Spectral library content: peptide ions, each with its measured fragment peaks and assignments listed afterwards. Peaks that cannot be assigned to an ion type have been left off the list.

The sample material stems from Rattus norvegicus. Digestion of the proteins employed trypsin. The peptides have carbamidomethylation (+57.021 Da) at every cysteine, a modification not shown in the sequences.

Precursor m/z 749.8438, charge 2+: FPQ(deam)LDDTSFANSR
120.081	89	immonium F
175.119	22	y1
199.108	56	internal PQ(deam)-CO
217.134	56	a2
227.103	82	internal PQ(deam)
245.128	45	b2
262.151	100	y2
340.187	20	internal PQ(deam)L
374.171	29	b3
455.213	20	internal PQ(deam)LD
681.331	30	y6
782.378	53	y7
897.405	39	y8
1012.432	39	y9
1125.516	40	y10
1126.513	46	y10 isotope
1237.533	19	b11
1254.555	57	y11
How sure: 0.99

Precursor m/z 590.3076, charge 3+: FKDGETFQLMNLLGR
101.071	19	immonium Q
104.053	20	immonium M
112.087	8	immonium R-NH3
120.081	100	immonium F
175.119	31	y1
200.139	10	internal NL-CO
215.114	10	y2-NH3
228.134	10	internal NL
232.140	21	y2
246.091	8	internal MN
276.134	8	internal FQ
328.198	8	y3-NH3
345.224	29	y3
359.174	9	internal LMN
458.309	18	y4
555.324	9	y5-NH3
572.351	50	y5
678.309	9	b6
703.391	40	y6
816.473	22	y7
953.432	9	b8
How sure: 0.98